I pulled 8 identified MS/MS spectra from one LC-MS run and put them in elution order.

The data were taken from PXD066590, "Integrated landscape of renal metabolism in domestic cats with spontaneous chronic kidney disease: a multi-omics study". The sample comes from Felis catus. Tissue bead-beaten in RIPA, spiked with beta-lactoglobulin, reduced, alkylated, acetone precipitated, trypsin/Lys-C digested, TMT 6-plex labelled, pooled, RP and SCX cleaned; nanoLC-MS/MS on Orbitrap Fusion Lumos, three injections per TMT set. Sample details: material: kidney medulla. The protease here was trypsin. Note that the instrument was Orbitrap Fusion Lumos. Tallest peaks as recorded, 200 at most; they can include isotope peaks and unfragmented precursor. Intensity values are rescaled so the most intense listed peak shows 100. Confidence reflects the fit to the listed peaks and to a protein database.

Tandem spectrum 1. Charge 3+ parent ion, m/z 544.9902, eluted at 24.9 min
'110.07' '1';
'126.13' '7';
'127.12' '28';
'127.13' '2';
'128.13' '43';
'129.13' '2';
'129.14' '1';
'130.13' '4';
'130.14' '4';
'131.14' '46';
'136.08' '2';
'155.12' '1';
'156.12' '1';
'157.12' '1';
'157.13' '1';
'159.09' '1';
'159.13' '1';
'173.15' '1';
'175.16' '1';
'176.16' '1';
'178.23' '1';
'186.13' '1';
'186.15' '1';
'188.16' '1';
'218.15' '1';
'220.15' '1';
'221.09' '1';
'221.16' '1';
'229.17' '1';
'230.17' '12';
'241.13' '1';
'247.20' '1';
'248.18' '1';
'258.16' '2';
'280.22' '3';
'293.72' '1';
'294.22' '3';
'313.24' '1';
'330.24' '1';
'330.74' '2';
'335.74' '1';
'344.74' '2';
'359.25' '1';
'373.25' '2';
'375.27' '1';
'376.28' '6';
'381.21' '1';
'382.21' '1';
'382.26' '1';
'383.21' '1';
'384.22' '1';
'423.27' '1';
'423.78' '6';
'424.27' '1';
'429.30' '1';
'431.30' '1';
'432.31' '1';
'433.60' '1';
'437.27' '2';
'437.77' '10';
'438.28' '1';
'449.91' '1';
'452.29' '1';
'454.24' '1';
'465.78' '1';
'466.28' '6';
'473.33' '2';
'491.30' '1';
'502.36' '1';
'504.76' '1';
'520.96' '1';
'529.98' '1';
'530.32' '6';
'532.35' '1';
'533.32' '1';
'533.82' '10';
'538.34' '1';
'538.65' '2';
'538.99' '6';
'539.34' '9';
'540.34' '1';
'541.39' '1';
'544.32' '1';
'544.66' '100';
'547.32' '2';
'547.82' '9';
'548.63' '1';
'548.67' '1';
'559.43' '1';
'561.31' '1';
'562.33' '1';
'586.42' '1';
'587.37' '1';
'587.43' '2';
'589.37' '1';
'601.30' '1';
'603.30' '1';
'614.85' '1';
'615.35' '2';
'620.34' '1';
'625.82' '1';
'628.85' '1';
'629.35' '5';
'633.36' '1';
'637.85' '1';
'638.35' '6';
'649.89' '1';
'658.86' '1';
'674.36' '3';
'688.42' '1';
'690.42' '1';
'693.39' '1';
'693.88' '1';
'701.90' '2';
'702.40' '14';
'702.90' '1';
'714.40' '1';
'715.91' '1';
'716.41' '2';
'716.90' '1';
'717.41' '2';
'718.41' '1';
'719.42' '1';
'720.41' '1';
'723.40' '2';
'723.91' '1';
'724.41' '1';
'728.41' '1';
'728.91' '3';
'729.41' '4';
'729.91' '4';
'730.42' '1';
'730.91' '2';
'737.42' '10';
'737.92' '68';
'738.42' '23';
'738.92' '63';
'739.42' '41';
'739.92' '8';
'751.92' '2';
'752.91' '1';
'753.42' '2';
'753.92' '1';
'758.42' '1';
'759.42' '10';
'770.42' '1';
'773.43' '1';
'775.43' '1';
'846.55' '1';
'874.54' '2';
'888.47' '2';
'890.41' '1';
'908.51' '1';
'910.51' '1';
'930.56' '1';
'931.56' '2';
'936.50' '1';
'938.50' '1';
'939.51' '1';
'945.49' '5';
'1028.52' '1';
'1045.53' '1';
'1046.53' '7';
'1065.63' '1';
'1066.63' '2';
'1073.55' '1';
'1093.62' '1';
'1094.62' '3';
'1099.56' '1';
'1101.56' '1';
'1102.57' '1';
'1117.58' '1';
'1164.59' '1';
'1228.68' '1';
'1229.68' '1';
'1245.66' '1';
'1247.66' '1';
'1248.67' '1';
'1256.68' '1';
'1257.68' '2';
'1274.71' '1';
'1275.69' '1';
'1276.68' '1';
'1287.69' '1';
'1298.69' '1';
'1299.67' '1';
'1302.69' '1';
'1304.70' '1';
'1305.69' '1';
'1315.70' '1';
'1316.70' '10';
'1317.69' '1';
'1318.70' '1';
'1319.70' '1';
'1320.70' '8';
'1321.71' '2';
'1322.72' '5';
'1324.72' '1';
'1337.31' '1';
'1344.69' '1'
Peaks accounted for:
* 376.28 = y1 +K(tmt)
* 539.34 = y2 +Y
* 702.40 = y3 +Y
* 759.42 = y4 +G
* 888.47 = y5 +E
* 945.49 = y6 +G
* 1046.53 = y7 +T
* 587.43 = b1 +(tmt)-K(tmt)
* 294.22 = b1^2+
* 344.74 = b2^2+ +T
* 373.25 = b3^2+ +G
* 874.54 = b4 +E
* 437.77 = b4^2+
* 931.56 = b5 +G
* 466.28 = b5^2+
* 1094.62 = b6 +Y
* 547.82 = b6^2+
* 1257.68 = b7 +Y
* 629.35 = b7^2+
* 1028.52 = y7-18
* 335.74 = b2-18^2+
* 620.34 = b7-18^2+
* 559.43 = a1
* 846.55 = a4
* 1066.63 = a6
* 538.99 = p-18^3+
* 136.08 = Y immonium
* 230.17 = cleaved tag
* 126.13 = reporter ion
* 127.12 = reporter ion
* 127.13 = reporter ion
* 128.13 = reporter ion
* 129.13 = reporter ion
* 129.14 = reporter ion
* 130.13 = reporter ion
* 130.14 = reporter ion
* 131.14 = reporter ion
* 438.28 = b4^2+ iso1
* 540.34 = y2 iso1
Possible sequences: {"(tmt)-K(tmt)TGEGYYK(tmt)": "99%"}
Monoisotopic mass: 1631.9491 Da; Precursor mass error: -0.2 ppm; Source protein: 3-hydroxyacyl-CoA dehydrogenase (HADH, A0ABI7YAW0); Residues: 311-318; Observed mass: 1631.949 Da; Order taken from the database: none

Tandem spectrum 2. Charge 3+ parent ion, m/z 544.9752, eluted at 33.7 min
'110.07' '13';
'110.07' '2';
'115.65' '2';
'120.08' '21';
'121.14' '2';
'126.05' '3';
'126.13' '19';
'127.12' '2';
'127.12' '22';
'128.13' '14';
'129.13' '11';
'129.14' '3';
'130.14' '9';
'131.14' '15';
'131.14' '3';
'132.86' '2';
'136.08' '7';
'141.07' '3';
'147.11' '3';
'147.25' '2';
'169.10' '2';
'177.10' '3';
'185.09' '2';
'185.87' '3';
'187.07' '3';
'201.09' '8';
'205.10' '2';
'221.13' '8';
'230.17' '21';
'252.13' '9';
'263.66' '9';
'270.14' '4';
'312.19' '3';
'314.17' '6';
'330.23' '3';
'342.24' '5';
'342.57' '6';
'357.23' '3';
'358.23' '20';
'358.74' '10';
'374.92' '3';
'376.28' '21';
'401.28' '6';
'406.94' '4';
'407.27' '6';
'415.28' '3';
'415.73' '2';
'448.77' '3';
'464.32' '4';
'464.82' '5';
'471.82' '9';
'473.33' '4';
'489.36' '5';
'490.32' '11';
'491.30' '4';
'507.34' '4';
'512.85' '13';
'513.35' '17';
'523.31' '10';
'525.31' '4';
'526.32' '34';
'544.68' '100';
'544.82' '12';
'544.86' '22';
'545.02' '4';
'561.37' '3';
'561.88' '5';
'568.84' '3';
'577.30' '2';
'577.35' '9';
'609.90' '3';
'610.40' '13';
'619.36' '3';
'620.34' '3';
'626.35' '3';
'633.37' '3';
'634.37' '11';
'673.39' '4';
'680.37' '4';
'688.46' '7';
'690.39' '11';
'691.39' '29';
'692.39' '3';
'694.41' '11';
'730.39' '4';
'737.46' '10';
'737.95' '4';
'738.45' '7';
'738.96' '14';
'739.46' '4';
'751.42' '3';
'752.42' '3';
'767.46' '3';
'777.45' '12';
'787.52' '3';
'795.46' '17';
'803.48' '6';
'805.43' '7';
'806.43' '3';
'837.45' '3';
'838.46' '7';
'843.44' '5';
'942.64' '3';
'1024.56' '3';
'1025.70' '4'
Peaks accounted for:
* 376.28 = y1 +K(tmt)
* 490.32 = y2 +N
* 577.35 = y3 +S
* 634.37 = y4 +G
* 691.39 = y5 +G
* 838.46 = y6 +F
* 358.23 = b1 +(tmt)-Q
* 526.32 = b3 +PA
* 694.41 = b5 +PA
* 795.46 = b6 +T
* 673.39 = y5-18
* 777.45 = b6-18
* 330.23 = a1
* 767.46 = a6
* 252.13 = PAT-18 internal
* 270.14 = PAT internal
* 120.08 = F immonium
* 230.17 = cleaved tag
* 126.13 = reporter ion
* 127.12 = reporter ion
* 127.12 = reporter ion
* 128.13 = reporter ion
* 129.13 = reporter ion
* 129.14 = reporter ion
* 130.14 = reporter ion
* 131.14 = reporter ion
* 131.14 = reporter ion
* 692.39 = y5 iso1
Possible sequences: {"(tmt)-QPAPATFGGSNK(tmt)": "99%"}
Monoisotopic mass: 1631.9037 Da; Precursor mass error: +0.0 ppm; Source protein: Microtubule-associated protein (MAP4, A0ABI8AQJ9); Residues: 1834-1845; Observed mass: 1631.904 Da; Order taken from the database: P2-A3, P4-A5

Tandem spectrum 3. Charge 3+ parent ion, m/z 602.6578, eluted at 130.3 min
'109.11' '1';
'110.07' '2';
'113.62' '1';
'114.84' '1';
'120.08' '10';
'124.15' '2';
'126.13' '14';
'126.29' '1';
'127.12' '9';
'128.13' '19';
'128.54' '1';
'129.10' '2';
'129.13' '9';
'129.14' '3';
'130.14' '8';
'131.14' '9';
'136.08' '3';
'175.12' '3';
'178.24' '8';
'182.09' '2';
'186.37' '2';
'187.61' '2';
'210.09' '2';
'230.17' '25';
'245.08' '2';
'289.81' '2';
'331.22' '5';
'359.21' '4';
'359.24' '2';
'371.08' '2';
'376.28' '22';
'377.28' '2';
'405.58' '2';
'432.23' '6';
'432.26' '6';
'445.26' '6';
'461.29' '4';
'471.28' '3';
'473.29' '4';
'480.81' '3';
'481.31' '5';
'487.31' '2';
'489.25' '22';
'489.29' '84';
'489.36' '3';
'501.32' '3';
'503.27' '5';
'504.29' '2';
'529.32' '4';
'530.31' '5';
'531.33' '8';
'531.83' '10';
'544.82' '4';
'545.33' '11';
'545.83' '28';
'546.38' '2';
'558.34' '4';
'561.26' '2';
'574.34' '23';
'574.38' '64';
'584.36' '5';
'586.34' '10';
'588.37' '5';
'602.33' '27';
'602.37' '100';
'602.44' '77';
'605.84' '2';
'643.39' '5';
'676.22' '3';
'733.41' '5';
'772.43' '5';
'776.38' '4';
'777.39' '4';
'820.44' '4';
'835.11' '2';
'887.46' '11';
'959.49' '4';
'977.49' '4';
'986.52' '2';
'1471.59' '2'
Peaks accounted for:
* 175.12 = y1 +R
* 530.31 = y4 +NQI
* 643.39 = y5 +I
* 772.43 = y6 +E
* 887.46 = y7 +D
* 986.52 = y8 +V
* 359.21 = b1 +(tmt)-E
* 586.34 = b3 +LN
* 733.41 = b4 +F
* 820.44 = b5 +S
* 331.22 = a1
* 558.34 = a3
* 120.08 = F immonium
* 230.17 = cleaved tag
* 126.13 = reporter ion
* 127.12 = reporter ion
* 128.13 = reporter ion
* 129.13 = reporter ion
* 129.14 = reporter ion
* 130.14 = reporter ion
* 131.14 = reporter ion
Possible sequences: {"(tmt)-ELNFSVDEINQIR": "90%"}
Monoisotopic mass: 1804.9522 Da; Precursor mass error: -0.4 ppm; Source protein: Ankyrin 3 (ANK3, A0ABI7YPN3); Residues: 4120-4132; Observed mass: 1804.952 Da; Order taken from the database: L2-N3, N10-I12

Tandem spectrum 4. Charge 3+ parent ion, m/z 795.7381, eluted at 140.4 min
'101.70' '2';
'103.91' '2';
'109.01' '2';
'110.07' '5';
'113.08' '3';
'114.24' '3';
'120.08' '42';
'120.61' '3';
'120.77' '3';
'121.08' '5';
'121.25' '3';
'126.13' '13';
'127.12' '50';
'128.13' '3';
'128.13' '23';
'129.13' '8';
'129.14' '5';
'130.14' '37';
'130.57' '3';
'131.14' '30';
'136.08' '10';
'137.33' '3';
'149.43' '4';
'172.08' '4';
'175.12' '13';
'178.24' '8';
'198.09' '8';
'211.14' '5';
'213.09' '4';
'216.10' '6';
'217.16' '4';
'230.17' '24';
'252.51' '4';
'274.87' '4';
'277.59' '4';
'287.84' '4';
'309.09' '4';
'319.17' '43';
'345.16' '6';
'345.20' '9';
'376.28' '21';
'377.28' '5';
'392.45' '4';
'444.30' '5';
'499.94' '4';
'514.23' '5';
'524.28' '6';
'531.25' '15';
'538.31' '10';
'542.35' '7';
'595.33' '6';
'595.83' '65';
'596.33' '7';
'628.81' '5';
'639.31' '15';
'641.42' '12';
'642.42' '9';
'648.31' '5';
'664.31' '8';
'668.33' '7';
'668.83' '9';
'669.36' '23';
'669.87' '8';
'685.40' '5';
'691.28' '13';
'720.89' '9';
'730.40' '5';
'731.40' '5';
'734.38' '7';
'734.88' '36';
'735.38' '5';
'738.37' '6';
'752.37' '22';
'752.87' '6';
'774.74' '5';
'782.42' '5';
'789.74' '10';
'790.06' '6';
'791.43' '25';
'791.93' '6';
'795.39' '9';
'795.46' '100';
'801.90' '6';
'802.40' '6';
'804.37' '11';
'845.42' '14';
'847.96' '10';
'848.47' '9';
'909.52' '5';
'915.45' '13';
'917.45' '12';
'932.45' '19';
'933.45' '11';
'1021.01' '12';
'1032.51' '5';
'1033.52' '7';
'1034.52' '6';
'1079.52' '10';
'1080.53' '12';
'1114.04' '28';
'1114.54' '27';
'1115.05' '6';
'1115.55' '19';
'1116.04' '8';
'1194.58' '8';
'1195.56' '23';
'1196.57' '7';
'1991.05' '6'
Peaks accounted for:
* 175.12 = y1 +R
* 319.17 = y3 +GS
* 531.25 = y5 +PD
* 691.28 = y6 +C(cam)
* 804.37 = y7 +L
* 917.45 = y8 +L
* 1195.56 = y10 +FM
* 1021.01 = y15^2+
* 345.20 = b1 +(tmt)-D
* 538.31 = b5^2+
* 595.83 = b6^2+ +D
* 669.36 = b7^2+ +F
* 734.88 = b8^2+ +M
* 791.43 = b9^2+ +L
* 847.96 = b10^2+ +L
* 514.23 = y5-17
* 782.42 = b9-18^2+
* 789.74 = p-18^3+
* 790.06 = p-17^3+
* 213.09 = PD internal
* 120.08 = F immonium
* 230.17 = cleaved tag
* 126.13 = reporter ion
* 127.12 = reporter ion
* 128.13 = reporter ion
* 128.13 = reporter ion
* 129.13 = reporter ion
* 129.14 = reporter ion
* 130.14 = reporter ion
* 131.14 = reporter ion
* 121.08 = F immonium iso1
* 596.33 = b6^2+ iso1
* 669.87 = b7^2+ iso1
* 735.38 = b8^2+ iso1
* 791.93 = b9^2+ iso1
* 848.47 = b10^2+ iso1
* 1196.57 = y10 iso1
Possible sequences: {"(tmt)-DLK(tmt)MEDFMLLC(cam)PDGSR": "99%"}
Monoisotopic mass: 2384.1944 Da; Precursor mass error: -0.8 ppm; Source protein: Serotransferrin (TF, A0ABI7XZV6); Residues: 582-597; Observed mass: 2384.192 Da; Order taken from the database: L2-E5, P12-D13, G14-S15

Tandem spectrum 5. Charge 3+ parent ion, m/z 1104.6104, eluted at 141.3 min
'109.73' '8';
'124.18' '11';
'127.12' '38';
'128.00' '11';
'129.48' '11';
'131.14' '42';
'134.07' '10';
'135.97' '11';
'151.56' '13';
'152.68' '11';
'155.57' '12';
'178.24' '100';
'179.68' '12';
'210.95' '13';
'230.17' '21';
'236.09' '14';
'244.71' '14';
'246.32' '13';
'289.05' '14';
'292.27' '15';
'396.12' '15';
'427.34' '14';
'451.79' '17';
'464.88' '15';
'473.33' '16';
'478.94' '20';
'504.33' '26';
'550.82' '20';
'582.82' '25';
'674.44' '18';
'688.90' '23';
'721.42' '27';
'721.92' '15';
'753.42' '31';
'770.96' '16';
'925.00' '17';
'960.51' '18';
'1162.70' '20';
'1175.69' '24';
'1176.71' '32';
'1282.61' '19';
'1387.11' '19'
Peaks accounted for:
* 504.33 = y2 +QK(tmt)
* 674.44 = y4 +AV
* 1175.69 = y8
* 451.79 = b4^2+
* 582.82 = b6^2+ +M(ox)D
* 688.90 = b8^2+ +LV
* 753.42 = b9^2+ +E
* 230.17 = cleaved tag
* 127.12 = reporter ion
* 131.14 = reporter ion
Possible sequences: {"(tmt)-SLK(tmt)DM(ox)DLVEVNEAFAPQYLAVQK(tmt)": "90%"}
Monoisotopic mass: 3310.8092 Da; Precursor mass error: +0.1 ppm; Source protein: Acetyl-CoA acyltransferase 2 (ACAA2, A0ABI7Y556); Residues: 310-332; Observed mass: 3310.809 Da; Order taken from the database: S1-D4, M5-D6, L7-V8, V10-A15, P16-L19, A20-V21, Q22-K23

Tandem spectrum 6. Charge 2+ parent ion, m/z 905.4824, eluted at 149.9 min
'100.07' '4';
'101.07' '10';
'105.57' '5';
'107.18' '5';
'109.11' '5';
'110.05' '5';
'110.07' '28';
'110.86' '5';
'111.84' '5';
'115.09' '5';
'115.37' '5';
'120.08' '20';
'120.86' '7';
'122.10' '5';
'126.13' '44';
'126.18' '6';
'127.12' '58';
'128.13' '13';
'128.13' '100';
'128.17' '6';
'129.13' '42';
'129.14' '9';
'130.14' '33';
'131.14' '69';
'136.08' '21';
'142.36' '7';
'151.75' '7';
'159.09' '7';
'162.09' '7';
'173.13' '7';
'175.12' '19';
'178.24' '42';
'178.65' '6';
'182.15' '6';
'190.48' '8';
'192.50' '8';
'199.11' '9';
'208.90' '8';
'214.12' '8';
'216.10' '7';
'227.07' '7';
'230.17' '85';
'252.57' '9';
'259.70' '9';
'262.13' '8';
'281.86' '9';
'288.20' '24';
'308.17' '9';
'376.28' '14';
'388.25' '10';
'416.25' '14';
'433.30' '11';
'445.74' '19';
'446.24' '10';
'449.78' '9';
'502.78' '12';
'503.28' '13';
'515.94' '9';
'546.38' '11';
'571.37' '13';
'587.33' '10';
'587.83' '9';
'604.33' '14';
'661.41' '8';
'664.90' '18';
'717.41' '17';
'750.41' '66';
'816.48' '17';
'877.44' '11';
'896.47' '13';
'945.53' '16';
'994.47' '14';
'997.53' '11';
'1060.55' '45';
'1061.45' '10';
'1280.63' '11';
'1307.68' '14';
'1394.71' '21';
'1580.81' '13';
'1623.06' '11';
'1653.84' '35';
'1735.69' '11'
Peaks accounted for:
* 175.12 = y1 +R
* 288.20 = y2 +L
* 750.41 = y6
* 994.47 = y8 +ED
* 1307.68 = y11 +TLV
* 1394.71 = y12 +S
* 416.25 = b1 +(tmt)-W
* 503.28 = b2 +S
* 604.33 = b3 +T
* 717.41 = b4 +L
* 816.48 = b5 +V
* 945.53 = b6 +E
* 1060.55 = b7 +D
* 1280.63 = b9 +YG
* 388.25 = a1
* 896.47 = p-18^2+
* 136.08 = Y immonium
* 159.09 = W immonium
* 230.17 = cleaved tag
* 126.13 = reporter ion
* 127.12 = reporter ion
* 128.13 = reporter ion
* 128.13 = reporter ion
* 129.13 = reporter ion
* 129.14 = reporter ion
* 130.14 = reporter ion
* 131.14 = reporter ion
Possible sequences: {"(tmt)-WSTLVEDYGLELR": "99%"}
Monoisotopic mass: 1808.9512 Da; Precursor mass error: -0.5 ppm; Source protein: PCI domain-containing protein (PSMD12, A0ABI8A307); Residues: 399-411; Observed mass: 1808.950 Da; Order taken from the database: Y8-G9, L10-E11

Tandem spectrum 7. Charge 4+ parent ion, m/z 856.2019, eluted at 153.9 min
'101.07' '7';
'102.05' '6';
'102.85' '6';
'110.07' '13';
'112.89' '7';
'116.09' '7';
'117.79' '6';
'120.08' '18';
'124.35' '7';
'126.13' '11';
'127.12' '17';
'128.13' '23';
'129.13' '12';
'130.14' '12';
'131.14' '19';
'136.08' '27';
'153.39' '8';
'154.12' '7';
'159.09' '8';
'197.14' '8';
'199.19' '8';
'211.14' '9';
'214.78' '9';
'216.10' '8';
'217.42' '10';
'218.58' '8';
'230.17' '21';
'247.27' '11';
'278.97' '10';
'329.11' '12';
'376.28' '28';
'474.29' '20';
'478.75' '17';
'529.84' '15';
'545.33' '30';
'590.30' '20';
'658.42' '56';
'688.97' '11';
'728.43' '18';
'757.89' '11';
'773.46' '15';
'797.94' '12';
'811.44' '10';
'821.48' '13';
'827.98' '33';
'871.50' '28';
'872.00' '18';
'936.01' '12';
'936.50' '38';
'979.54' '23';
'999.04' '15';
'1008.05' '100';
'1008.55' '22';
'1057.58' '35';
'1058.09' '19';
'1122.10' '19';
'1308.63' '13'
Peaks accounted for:
* 728.43 = y13^2+
* 827.98 = y15^2+ +AQ
* 871.50 = y16^2+ +S
* 936.01 = y17^2+ +E
* 979.54 = y18^2+ +S
* 1008.05 = y19^2+ +G
* 1057.58 = y20^2+ +V
* 1122.10 = y21^2+ +E
* 474.29 = b2 +(tmt)-MI
* 545.33 = b3 +A
* 658.42 = b4 +L
* 821.48 = b5 +Y
* 936.50 = b6 +D
* 1308.63 = b9 +NEE
* 999.04 = y19-18^2+
* 216.10 = QS internal
* 101.07 = Q immonium
* 102.05 = E immonium
* 136.08 = Y immonium
* 230.17 = cleaved tag
* 126.13 = reporter ion
* 127.12 = reporter ion
* 128.13 = reporter ion
* 129.13 = reporter ion
* 130.14 = reporter ion
* 131.14 = reporter ion
* 872.00 = y16^2+ iso1
* 1008.55 = y19^2+ iso1
* 1058.09 = y20^2+ iso1
Possible sequences: {"(tmt)-MIALYDNEEVGSESAQGAQSLLTELVLRR": "90%"}
Monoisotopic mass: 3420.7762 Da; Precursor mass error: +0.7 ppm; Source protein: Aspartyl aminopeptidase (DNPEP, A0ABI7XXC0); Residues: 312-340; Observed mass: 3420.778 Da; Order taken from the database: M1-I2, N7-E8, A15-Q16, G17-R29

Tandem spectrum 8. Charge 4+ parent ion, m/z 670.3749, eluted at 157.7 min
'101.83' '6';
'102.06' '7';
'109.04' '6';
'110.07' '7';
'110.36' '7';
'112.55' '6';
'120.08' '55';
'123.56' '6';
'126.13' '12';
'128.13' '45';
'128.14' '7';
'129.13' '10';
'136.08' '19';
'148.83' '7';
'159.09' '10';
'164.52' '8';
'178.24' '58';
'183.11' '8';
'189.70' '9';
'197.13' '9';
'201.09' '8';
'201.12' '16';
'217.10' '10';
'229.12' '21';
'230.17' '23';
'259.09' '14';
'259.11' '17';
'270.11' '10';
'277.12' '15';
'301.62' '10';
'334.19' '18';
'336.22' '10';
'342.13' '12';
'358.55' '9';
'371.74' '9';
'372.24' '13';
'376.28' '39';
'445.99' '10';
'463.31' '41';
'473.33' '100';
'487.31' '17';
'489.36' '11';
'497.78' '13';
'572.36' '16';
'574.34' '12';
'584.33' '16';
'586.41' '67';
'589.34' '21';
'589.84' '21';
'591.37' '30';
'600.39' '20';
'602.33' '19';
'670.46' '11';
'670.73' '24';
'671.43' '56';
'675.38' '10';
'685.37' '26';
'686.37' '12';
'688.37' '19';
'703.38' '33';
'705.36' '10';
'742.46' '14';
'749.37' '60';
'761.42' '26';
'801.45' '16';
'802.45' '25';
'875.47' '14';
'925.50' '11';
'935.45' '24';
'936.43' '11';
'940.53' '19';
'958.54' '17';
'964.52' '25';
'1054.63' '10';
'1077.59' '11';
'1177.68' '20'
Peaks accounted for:
* 376.28 = y1 +K(tmt)
* 463.31 = y2 +S
* 591.37 = y3 +Q
* 487.31 = b3 +(tmt)-SGI
* 600.39 = b4 +L
* 742.46 = b6 +AA
* 958.54 = b8 +ES
* 574.34 = y3-17
* 940.53 = b8-18
* 102.06 = E immonium
* 120.08 = F immonium
* 230.17 = cleaved tag
* 126.13 = reporter ion
* 128.13 = reporter ion
* 128.14 = reporter ion
* 129.13 = reporter ion
Possible sequences: {"(tmt)-SGILAAESIFNQLTGENLQSK(tmt)": "90%"}
Monoisotopic mass: 2677.4692 Da; Precursor mass error: +0.5 ppm; Source protein: Electron transfer flavoprotein-ubiquinone oxidoreductase (ETFDH, U5Q9M7); Residues: 406-426; Observed mass: 2677.470 Da; Order taken from the database: S1-I3, E7-S8, I9-L18
Likely co-fragmented peptide: (tmt)-SLEEIYLFSLPIK(tmt), 3+, precursor 670.74. Ions: y2 489.36, y3 586.41, b4 688.37, b5 801.45, b6 964.52